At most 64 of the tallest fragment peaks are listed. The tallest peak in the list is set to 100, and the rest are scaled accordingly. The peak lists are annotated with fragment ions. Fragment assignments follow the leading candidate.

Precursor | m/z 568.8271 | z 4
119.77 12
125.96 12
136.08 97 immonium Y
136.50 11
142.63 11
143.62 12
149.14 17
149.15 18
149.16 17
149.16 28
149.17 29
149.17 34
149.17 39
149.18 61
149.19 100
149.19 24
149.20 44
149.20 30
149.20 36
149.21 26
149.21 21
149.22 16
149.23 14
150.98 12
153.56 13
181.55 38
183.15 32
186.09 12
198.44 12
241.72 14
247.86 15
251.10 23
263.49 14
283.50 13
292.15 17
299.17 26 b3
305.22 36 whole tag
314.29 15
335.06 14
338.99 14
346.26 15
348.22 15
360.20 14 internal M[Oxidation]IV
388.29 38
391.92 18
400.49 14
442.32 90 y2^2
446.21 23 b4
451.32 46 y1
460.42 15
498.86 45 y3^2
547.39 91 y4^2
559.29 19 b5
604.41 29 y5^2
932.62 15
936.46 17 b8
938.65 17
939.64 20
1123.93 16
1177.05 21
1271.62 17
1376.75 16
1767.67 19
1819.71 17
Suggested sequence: LGQM[Oxidation]IVDYENPLK[TMTpro]K[TMTpro] (0.99)
Mods: oxidation on M4, a TMTpro tag on K13 and a TMTpro tag on K14; Precursor mass error: -0.0 ppm; Intensity explained: 32%; Bonds covered: 9 of 13; Protein match: Nck-associated protein 1 (Nckap1, P28660); Protein positions: 178-191; Species: Mus musculus; Order not shown by the fragments: L1-Q3, V6-Y8

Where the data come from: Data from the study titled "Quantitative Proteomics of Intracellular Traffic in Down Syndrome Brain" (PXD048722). Taxon: Mus musculus. The study asks whether chronic fluoxetine treatment in young adulthood changes the synaptic proteome of the cerebral cortex in the Ts65Dn Down syndrome mouse model compared with euploid littermates. Male trisomic and euploid mice received fluoxetine or water from 28 to 88 days of age (4 per group), and synaptic fractions were compared by multiplexed quantitative proteomics. The protease here was trypsin. Data were collected on Orbitrap Fusion.